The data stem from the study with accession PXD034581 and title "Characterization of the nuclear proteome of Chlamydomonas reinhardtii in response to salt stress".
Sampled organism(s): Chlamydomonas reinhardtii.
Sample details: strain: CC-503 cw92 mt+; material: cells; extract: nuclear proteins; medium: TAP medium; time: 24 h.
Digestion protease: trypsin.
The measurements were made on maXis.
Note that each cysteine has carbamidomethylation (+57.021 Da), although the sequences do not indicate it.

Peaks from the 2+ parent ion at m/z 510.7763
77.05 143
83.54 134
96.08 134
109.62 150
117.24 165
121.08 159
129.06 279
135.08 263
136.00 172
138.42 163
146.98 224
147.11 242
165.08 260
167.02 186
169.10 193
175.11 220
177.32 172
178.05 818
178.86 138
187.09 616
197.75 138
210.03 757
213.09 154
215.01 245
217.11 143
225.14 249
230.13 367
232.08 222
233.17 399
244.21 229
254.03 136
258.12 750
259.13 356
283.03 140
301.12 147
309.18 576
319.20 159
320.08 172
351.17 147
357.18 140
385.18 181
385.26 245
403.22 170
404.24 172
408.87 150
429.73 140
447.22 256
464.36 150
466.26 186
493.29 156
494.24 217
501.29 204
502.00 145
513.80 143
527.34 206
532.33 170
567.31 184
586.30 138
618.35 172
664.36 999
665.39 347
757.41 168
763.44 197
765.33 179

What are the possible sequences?
AWVPTFTAK - almost certain

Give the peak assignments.
mz,ion
147.11,y1+
319.20,y3+
466.26,y4+
567.31,y5+
664.36,y6+
763.44,y7+
258.12,b2+
357.18,b3+
230.13,a2+

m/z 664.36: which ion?
The ion at m/z 664.36 is y6+, corresponding to the last 6 residues (PTFTAK), charge 1+.